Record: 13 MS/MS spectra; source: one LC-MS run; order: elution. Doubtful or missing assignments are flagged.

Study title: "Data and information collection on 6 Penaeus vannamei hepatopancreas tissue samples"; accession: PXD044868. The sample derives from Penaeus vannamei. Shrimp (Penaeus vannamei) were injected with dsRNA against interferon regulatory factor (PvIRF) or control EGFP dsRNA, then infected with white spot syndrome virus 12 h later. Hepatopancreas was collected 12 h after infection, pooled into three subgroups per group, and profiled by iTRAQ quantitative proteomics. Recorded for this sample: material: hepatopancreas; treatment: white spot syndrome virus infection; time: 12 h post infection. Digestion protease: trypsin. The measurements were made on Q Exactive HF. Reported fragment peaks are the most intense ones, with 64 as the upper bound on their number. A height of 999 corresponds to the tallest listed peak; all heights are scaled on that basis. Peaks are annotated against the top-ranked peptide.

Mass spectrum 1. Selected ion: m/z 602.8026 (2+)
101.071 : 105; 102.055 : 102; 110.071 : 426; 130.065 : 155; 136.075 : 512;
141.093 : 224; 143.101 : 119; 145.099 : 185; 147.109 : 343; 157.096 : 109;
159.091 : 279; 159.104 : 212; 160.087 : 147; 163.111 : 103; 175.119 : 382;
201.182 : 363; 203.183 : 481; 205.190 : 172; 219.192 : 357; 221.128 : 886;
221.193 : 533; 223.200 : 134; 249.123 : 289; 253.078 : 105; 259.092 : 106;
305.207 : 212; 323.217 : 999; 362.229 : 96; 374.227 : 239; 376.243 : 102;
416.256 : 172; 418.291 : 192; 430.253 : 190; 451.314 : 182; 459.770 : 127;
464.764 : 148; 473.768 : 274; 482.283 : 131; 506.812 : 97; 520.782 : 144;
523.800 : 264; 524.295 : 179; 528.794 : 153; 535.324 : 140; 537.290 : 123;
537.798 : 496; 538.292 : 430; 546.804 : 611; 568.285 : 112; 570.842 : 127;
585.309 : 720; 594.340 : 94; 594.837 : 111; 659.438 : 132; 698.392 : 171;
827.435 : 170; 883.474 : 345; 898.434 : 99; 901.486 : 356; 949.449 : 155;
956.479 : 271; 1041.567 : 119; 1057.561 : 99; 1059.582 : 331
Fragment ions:
y1	175.119
y5	585.309
y6	698.392
y7	827.435
y8	956.479
b2	249.123
y5-NH3	568.285
a2	221.128
immonium Q	101.071
immonium E	102.055
Ranking: {"TFEELPQNAR": 0.99}

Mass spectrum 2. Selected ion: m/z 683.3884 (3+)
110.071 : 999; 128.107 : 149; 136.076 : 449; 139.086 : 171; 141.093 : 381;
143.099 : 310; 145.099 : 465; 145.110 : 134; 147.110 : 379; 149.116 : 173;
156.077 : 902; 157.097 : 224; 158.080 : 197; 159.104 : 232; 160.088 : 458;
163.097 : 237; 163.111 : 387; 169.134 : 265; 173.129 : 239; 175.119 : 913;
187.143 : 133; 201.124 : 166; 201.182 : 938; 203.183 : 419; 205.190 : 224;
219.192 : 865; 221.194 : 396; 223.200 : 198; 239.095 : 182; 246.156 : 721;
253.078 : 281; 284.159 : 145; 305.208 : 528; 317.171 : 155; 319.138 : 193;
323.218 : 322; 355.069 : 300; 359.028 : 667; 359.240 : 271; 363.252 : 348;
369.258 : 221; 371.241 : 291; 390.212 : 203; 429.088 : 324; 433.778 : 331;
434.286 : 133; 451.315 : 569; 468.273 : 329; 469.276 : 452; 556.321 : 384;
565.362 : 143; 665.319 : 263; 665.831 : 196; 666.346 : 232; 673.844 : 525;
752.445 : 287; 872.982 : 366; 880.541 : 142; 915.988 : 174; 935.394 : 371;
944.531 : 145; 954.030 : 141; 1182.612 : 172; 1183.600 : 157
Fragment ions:
y1	175.119
y2	246.156
y4	390.212
y11	1182.612
b1++	369.258
b2++	433.778
Ranking: {"(itraq8)-K(itraq8)EPPLELQDSGAR": 0.30}

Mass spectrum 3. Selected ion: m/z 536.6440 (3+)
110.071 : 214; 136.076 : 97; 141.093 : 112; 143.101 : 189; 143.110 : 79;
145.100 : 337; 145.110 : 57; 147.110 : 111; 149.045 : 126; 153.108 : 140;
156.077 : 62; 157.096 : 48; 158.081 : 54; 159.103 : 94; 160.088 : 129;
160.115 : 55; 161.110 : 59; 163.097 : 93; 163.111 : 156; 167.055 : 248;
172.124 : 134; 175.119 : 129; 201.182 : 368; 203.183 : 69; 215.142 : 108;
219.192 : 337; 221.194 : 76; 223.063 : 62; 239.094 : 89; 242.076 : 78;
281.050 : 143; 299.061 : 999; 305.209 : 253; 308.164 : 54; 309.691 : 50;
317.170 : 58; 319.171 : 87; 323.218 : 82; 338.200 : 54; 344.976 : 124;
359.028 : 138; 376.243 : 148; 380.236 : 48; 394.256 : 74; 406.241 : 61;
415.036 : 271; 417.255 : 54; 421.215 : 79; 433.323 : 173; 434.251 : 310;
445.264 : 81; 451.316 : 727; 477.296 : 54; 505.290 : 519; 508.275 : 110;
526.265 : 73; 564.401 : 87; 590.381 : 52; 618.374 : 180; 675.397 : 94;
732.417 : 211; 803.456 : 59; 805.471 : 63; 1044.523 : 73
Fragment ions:
y1	451.316
y2	564.401
y5	805.471
b1	434.251
b2	505.290
b3	618.374
b4	675.397
b5	732.417
b6	803.456
b9	1044.523
a2	477.296
a3	590.381
internal-DS(-h2o)G	242.076
Ranking: {"(itraq8)-EALGGADS(-h2o)GLK(itraq8)": 0.55, "(itraq8)-EALGGAD(-h2o)SGLK(itraq8)": 0.30}

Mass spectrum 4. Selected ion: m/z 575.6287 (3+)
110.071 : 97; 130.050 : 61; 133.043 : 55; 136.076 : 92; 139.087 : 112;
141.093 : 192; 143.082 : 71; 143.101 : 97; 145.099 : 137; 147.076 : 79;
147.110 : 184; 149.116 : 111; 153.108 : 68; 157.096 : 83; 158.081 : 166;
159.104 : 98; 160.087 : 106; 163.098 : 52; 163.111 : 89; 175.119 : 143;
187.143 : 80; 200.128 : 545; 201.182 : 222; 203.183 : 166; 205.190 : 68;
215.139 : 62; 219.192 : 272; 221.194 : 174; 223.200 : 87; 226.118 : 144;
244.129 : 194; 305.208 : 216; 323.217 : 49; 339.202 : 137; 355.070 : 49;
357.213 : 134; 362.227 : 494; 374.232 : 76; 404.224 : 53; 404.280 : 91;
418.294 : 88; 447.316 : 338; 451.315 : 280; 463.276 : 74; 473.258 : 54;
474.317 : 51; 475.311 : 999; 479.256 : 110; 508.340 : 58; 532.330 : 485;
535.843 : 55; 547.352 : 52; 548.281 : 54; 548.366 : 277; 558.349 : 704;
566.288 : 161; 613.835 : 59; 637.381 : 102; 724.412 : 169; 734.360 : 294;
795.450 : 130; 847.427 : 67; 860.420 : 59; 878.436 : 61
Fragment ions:
y1	175.119
y3	404.224
y6	734.360
b1	479.256
b2	566.288
b6	878.436
b2-H2O	548.281
b6-H2O	860.420
immonium C(cam)	133.043
Ranking: {"(itraq8)-C(pam)SPGGTLC(cam)GLQTR": 0.40}

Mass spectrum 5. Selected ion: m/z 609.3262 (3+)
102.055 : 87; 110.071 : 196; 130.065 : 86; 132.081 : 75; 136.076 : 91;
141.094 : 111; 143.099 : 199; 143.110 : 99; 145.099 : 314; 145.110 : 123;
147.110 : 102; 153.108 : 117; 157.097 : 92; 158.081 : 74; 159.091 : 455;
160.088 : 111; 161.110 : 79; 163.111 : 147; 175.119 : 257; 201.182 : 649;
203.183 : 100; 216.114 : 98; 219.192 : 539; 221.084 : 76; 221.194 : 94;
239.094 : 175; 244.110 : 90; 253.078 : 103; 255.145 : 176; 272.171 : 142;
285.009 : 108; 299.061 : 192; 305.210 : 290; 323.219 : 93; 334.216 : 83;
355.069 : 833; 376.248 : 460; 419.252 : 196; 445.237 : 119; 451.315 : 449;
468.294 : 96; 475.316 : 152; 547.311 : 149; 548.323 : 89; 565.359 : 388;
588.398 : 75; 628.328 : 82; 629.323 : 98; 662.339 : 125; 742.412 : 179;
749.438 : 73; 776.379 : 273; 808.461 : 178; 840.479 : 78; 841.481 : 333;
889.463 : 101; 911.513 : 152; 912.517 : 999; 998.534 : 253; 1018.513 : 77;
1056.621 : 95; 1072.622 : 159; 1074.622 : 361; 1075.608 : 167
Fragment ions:
y1	451.315
y2	565.359
y4	808.461
b1	419.252
b2	547.311
b3	662.339
b4	776.379
b5	889.463
b6	1018.513
immonium E	102.055
immonium W	159.091
intact tag	305.210
Ranking: {"(itraq8)-NQN(deam)NLEGWNK(itraq8)": 0.95}

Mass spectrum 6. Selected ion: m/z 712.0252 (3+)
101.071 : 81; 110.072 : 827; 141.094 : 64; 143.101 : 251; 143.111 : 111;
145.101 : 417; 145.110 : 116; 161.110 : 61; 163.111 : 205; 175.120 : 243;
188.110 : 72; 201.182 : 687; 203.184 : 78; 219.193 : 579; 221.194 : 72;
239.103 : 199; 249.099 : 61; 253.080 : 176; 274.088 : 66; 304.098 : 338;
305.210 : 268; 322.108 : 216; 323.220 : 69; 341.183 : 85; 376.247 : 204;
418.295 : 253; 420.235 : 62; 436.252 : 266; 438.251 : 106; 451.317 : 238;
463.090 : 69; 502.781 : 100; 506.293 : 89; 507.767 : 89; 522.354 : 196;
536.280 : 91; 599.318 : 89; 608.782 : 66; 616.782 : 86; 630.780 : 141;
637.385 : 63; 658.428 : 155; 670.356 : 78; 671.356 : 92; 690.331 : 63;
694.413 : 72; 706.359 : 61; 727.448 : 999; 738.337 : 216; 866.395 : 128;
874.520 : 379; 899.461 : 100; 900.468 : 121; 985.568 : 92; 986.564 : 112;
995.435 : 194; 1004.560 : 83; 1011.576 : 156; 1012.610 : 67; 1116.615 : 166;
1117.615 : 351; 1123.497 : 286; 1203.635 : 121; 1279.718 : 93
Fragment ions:
y1	175.120
y6	658.428
y7	727.448
y8	874.520
y9	1011.576
y9++	506.293
b1	376.247
b2	536.280
b4	738.337
b5	866.395
b6	995.435
b7	1123.497
b8++	630.780
precursor-NH3+++	706.359
internal-S(-h2o)GTL	341.183
immonium Q	101.071
immonium H	110.072
intact tag	305.210
Ranking: {"(itraq8)-AC(cam)SDQEQHFS(-h2o)GTLIVR": 0.85}

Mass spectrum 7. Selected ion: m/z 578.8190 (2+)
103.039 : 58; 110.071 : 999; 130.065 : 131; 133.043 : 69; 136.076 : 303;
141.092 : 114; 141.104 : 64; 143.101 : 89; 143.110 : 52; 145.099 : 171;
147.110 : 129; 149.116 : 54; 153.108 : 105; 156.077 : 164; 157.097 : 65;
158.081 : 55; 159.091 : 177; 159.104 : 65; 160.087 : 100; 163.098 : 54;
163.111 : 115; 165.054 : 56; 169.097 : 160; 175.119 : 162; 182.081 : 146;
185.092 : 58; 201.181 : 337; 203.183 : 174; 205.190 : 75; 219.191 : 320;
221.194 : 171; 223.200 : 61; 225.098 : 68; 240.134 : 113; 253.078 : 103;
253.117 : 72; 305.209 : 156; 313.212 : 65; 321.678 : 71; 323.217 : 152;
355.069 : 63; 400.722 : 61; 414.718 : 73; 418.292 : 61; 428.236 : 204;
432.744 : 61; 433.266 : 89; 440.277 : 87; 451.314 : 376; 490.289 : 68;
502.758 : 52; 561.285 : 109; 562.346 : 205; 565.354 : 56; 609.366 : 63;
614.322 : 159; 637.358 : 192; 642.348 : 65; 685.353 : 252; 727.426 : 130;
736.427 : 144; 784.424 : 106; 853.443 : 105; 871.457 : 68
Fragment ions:
y1	182.081
y2	253.117
b1	433.266
b2	490.289
b3	637.358
b4	736.427
a3	609.366
immonium Y	136.076
intact tag	305.209
Ranking: {"(itraq8)-QGFVPAAY": 0.75}

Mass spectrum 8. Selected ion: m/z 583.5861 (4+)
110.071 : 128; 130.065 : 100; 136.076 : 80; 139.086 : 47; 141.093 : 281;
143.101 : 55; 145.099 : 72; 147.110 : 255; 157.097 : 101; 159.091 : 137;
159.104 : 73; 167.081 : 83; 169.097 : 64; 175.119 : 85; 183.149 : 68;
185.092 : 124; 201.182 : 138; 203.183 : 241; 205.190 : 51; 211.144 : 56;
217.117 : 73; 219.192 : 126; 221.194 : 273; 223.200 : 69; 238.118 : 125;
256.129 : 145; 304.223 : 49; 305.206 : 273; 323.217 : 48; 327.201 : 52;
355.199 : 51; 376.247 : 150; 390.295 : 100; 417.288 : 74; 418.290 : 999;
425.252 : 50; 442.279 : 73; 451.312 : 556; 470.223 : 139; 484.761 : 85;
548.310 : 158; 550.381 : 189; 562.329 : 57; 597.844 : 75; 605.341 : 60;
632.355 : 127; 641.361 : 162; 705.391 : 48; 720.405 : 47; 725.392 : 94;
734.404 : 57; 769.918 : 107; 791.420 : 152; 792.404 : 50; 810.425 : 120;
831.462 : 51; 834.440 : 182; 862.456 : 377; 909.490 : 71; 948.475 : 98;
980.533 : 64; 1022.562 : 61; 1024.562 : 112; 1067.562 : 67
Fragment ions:
y1	451.312
y2	550.381
b5++	548.310
b6++	597.844
b7++	641.361
b8++	734.404
b9++	769.918
b10++	834.440
b7-H2O++	632.355
b8-H2O++	725.392
immonium W	159.091
Ranking: {"(itraq8)-EGK(itraq8)GDVSWAELVK(itraq8) isolated at M+1": 0.90}

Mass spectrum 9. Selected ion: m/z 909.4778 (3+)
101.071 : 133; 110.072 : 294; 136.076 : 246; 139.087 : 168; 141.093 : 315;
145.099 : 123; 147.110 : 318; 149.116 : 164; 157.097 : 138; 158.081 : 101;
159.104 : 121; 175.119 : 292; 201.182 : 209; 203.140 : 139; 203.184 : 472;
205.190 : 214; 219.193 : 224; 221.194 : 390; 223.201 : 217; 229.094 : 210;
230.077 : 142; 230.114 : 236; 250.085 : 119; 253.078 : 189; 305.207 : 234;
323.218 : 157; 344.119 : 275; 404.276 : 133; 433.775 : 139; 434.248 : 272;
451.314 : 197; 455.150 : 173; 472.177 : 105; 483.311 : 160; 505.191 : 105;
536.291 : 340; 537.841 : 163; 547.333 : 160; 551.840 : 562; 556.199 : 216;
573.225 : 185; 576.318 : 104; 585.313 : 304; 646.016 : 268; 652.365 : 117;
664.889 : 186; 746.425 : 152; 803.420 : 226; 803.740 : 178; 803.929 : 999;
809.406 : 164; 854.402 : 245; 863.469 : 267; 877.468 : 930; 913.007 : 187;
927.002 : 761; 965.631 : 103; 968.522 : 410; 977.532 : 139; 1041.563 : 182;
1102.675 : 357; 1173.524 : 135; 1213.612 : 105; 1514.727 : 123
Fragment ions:
y2	203.140
b2++	433.775
b3	965.631
b3++	483.311
b4	1102.675
b4++	551.840
b6++	664.889
b7++	746.425
b8++	803.929
b9++	877.468
b10++	927.002
b11++	977.532
b12++	1041.563
b11-H2O++	968.522
internal-NND	344.119
internal-QNND	472.177
internal-PEYD	505.191
immonium Q	101.071
immonium H	110.072
immonium Y	136.076
Ranking: {"(itraq8)-K(itraq8)EVHPEYDFVTQNNDVAL": 0.99}

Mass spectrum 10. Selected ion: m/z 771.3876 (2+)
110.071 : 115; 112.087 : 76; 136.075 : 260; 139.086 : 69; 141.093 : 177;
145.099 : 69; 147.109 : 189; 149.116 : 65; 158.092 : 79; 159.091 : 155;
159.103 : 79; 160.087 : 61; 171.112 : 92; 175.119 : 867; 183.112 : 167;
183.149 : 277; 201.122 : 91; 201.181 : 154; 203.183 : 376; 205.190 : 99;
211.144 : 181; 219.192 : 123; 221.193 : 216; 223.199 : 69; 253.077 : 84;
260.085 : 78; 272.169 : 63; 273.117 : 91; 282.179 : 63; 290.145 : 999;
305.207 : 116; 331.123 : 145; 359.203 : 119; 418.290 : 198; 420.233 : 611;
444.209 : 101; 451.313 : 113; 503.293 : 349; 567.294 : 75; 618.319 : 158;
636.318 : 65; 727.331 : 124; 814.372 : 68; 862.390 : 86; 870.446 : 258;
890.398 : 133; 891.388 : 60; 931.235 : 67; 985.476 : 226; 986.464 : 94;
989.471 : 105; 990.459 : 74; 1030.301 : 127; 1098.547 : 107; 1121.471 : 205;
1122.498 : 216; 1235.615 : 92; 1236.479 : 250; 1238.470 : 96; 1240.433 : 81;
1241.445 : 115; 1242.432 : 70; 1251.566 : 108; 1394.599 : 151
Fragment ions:
y1	175.119
y2	272.169
y3	359.203
y7	870.446
y8	985.476
y9	1098.547
b2	171.112
b5	444.209
y1-NH3	158.092
immonium R-NH3	112.087
immonium W	159.091
Ranking: {"IGSDALDVPWESPR": 0.99}

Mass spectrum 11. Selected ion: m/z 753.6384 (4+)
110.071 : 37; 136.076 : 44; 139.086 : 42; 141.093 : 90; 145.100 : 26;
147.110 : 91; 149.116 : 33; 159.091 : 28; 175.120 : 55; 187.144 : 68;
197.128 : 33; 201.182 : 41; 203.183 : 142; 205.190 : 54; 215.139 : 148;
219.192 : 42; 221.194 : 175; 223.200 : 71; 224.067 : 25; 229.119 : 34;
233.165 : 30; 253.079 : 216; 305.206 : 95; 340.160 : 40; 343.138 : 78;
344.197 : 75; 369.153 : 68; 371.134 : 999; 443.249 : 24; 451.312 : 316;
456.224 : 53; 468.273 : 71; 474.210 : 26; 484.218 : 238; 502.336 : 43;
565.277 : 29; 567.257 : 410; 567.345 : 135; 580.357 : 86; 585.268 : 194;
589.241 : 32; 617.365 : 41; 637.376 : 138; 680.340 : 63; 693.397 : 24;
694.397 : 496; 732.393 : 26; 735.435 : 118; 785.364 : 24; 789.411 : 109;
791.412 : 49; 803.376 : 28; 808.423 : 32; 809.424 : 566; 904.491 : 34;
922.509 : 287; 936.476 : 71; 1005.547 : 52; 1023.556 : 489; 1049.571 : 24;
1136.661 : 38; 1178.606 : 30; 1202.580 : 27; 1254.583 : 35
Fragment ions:
y1	175.120
y4	502.336
y5	617.365
y6	732.393
y7	789.411
y8	936.476
y9	1049.571
y10	1178.606
b1	468.273
b2	567.345
b4	735.435
immonium Y	136.076
Ranking: {"(itraq8)-YVPAPGGQSSANSAAAVEIFGN(deam)DITLR isolated at M+1": 0.50, "(itraq8)-YVPAPGGQSSAN(deam)SAAAVEIFGN(deam)DITLR": 0.30, "(itraq8)-YVPAPGGQ(deam)SSANSAAAVEIFGN(deam)DITLR": 0.05}

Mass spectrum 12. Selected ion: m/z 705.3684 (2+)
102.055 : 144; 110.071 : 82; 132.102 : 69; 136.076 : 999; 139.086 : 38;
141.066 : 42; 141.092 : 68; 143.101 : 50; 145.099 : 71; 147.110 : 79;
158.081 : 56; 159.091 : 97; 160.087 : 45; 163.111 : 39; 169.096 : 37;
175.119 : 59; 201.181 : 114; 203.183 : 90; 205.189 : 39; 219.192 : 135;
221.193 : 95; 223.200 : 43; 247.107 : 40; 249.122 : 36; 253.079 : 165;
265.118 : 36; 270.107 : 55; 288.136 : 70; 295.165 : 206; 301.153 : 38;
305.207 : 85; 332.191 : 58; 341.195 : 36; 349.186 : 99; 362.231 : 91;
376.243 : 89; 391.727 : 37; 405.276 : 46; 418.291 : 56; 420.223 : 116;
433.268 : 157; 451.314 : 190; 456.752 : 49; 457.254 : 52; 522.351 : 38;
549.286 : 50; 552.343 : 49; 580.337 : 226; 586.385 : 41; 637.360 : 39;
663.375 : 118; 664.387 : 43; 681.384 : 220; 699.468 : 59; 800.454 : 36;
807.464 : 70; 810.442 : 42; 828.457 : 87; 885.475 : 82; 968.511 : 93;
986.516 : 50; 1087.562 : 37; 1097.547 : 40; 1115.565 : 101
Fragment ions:
y1	132.102
y2	295.165
b1	362.231
b2	433.268
b3	580.337
b4	681.384
b5	828.457
b6	885.475
b7	986.516
b8	1115.565
b4-H2O	663.375
b5-H2O	810.442
b7-H2O	968.511
b8-H2O	1097.547
a2	405.276
a3	552.343
a5	800.454
a8	1087.562
internal-FT	249.122
immonium E	102.055
immonium Y	136.076
Ranking: {"(itraq8)-GAFTFGTEYL": 0.99}

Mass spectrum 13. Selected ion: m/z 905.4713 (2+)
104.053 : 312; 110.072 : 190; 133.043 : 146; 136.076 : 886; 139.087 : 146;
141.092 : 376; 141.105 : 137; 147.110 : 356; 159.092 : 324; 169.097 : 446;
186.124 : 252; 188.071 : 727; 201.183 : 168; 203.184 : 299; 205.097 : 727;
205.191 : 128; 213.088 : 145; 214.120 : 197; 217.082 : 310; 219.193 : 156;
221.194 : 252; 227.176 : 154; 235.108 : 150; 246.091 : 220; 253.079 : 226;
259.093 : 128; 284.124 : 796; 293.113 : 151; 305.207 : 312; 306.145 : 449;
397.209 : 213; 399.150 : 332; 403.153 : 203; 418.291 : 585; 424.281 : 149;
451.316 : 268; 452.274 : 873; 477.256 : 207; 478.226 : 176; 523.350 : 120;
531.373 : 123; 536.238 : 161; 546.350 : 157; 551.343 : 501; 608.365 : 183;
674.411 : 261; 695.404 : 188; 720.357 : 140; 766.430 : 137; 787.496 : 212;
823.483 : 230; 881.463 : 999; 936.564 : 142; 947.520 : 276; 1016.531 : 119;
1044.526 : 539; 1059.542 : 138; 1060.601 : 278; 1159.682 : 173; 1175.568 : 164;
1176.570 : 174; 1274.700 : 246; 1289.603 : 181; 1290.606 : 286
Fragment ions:
y5	536.238
b1	418.291
b2	546.350
b3	674.411
b4	787.496
b5	947.520
b6	1060.601
b7	1159.682
b8	1274.700
y2-H2O	235.108
immonium C(cam)	133.043
Ranking: {"(itraq8)-IQQLC(cam)LVDPADFS": 0.85}